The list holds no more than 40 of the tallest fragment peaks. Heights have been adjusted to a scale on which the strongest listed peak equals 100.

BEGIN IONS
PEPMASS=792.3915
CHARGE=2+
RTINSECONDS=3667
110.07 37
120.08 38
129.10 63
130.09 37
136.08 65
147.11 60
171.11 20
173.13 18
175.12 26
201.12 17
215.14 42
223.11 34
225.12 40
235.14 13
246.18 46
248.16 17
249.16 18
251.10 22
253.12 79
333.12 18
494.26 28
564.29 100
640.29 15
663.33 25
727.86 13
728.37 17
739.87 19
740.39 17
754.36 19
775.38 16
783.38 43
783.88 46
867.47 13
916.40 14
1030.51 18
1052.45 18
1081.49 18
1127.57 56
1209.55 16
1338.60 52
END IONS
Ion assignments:
147.11 → y1
246.18 → y2
727.86 → y12²⁺
1081.49 → b9
1209.55 → b10
1338.60 → b11
129.10 → y1-H2O
130.09 → y1-NH3
225.12 → b2-H2O
215.14 → a2
783.38 → prec-H2O²⁺
120.08 → imm. F
728.37 → y12²⁺ M+1
783.88 → prec-H2O²⁺ M+1
Likeliest peptide: EIGSERDFFQEVK
Confidence: 90%
Modifications: none | Formula: C70H106N18O24 | Mass error: +3.6 ppm | Matched intensity: 42% | From protein: Thioredoxin domain-containing protein 9 (Txndc9, Q9CQ79) | Location: 75-87 | Protein's organism: Mus musculus | Neutral mass: 1582.768 Da | Order taken from the database: I2-F9

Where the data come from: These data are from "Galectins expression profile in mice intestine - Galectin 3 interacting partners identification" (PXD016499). The sample was prepared from Mus musculus. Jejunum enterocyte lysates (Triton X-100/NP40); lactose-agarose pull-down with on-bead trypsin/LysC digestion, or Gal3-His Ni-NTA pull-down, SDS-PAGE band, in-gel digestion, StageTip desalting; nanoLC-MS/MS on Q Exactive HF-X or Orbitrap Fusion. Sample details: strain: C57BL/6; material: jejunum enterocytes. Digest: trypsin. Precursor fragmentation: HCD.